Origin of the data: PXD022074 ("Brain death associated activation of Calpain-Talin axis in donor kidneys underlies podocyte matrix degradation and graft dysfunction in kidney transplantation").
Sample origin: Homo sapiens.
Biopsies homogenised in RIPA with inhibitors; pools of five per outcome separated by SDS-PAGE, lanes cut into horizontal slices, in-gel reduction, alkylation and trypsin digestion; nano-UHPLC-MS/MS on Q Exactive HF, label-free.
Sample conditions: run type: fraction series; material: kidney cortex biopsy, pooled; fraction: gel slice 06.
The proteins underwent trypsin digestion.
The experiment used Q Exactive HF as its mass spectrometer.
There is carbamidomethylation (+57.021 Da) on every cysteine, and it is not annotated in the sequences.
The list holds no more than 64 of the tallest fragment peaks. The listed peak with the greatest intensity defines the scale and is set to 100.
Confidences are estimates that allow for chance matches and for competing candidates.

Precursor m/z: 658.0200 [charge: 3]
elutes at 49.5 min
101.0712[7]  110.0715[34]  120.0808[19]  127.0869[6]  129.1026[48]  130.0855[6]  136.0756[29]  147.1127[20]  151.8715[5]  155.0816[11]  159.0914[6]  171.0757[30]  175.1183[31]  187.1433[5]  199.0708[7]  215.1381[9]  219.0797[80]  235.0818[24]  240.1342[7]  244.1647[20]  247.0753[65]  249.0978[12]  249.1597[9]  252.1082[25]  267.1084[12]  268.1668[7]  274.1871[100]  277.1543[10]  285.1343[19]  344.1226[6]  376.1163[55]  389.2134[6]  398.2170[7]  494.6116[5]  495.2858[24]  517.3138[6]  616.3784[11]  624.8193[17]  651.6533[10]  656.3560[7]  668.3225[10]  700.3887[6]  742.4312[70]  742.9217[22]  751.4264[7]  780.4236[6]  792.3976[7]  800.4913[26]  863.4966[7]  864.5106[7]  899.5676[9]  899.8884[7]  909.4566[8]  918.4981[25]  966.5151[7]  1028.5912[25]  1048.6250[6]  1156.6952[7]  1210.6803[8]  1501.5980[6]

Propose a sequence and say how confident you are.
  DMELPTEKEVALVKDVR (99%)

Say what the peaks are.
{"175.1183": "y1 +R", "274.1871": "y2 +V", "389.2134": "y3 +D", "517.3138": "y4 +K", "616.3784": "y5 +V", "800.4913": "y7 +AL", "899.5676": "y8 +V", "1028.5912": "y9 +E", "1156.6952": "y10 +K", "742.4312": "y13 2+ +PTE", "863.4966": "y15 2+ +EL", "247.0753": "b2 +DM", "376.1163": "b3 +E", "219.0797": "a2"}

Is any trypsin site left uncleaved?
Total missed: 2 (after K8 and K14).

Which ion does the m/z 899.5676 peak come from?
For m/z 899.5676, the assignment is y8: the last 8 residues (VALVKDVR), charge 1+.

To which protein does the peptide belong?
Microtubule-associated protein 4 (MAP4, P27816), residues 305 to 321.